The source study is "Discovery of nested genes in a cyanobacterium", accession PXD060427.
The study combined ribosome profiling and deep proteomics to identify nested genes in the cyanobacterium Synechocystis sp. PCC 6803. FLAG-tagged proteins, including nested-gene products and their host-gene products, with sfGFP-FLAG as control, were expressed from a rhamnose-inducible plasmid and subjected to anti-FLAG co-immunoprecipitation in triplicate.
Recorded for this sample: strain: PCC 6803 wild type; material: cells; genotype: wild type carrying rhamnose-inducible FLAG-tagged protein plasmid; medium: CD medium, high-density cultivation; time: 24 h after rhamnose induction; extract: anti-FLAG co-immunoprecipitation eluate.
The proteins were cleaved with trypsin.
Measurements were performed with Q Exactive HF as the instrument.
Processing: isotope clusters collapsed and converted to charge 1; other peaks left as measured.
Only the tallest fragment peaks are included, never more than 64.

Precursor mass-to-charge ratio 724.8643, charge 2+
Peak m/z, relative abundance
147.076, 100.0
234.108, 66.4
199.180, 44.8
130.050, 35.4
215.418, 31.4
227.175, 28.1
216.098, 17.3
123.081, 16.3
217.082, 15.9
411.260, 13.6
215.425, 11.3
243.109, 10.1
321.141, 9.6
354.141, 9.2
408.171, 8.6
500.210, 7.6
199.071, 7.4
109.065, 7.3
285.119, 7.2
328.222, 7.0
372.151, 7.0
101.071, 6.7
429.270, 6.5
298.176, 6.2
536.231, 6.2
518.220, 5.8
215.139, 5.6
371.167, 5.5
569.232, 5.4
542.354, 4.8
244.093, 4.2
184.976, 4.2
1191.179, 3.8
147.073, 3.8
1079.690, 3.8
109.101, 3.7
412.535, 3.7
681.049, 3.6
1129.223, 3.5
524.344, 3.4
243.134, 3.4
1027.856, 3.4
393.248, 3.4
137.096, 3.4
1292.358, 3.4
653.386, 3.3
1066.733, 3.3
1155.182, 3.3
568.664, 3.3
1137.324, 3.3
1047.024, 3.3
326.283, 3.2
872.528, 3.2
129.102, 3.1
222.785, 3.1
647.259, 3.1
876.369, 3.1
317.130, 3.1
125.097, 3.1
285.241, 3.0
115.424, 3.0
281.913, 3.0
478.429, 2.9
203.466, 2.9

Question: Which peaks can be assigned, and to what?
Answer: y1 +Q at 147.076, y2 +S at 234.108, y3 +S at 321.141, y4 +S at 408.171, y5 +Q at 536.231, b2 +LI at 227.175, b3 +T at 328.222, b4 +T at 429.270, b5 +L at 542.354, y1-NH3 at 130.050, y2-H2O at 216.098, y2-NH3 at 217.082, y5-H2O at 518.220, y6-NH3 at 647.259, b4-H2O at 411.260, b5-H2O at 524.344, b6-H2O at 653.386, a2 at 199.180, internal IT at 215.139, internal NQ at 243.109, internal LE at 243.134, internal EN at 244.093, internal ENQ-H2O at 354.141, internal NQQ at 371.167, internal ENQ at 372.151, internal ENQQ at 500.210, immonium Q at 101.071

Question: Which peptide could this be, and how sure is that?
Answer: LITTLENQQSSSQ
Certainty: 99%

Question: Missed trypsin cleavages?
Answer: There are none.

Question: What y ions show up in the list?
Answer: y1, y2, y3, y4 and y5.

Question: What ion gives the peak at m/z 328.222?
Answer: Ion: b3. m/z: 328.222. Corresponds to the first 3 residues (LIT), charge 1+.